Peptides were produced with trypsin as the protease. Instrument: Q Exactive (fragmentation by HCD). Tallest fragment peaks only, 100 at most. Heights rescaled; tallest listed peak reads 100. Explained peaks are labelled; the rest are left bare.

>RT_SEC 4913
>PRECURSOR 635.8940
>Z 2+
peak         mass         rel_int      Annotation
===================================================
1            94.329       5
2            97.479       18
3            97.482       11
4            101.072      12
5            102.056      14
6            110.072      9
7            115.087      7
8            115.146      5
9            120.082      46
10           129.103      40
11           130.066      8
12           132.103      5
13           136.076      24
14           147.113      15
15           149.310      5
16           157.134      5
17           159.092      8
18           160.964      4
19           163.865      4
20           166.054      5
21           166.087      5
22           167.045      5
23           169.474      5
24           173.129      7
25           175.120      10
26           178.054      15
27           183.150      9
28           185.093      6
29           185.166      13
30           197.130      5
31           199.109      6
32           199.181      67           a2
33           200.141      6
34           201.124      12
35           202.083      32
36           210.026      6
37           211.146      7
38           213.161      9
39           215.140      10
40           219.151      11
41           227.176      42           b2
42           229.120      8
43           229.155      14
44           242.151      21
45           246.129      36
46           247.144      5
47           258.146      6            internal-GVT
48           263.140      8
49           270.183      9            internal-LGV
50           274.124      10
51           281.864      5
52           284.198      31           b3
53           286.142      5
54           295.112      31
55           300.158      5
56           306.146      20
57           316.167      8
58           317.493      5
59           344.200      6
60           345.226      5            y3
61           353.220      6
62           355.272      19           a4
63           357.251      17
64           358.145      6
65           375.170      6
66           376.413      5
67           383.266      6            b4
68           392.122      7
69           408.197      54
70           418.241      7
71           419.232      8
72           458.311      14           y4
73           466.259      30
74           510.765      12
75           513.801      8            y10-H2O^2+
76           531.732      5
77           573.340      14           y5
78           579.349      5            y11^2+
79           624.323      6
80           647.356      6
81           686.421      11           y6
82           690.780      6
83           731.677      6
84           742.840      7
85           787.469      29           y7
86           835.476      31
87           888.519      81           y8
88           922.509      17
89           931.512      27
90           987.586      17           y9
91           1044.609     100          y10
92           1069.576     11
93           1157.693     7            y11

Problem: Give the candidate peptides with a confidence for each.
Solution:
1. ILGVTTLDIVRA: 99%

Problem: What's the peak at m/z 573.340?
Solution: It is y5 at m/z 573.340: the last 5 residues (DIVRA), charge 1+.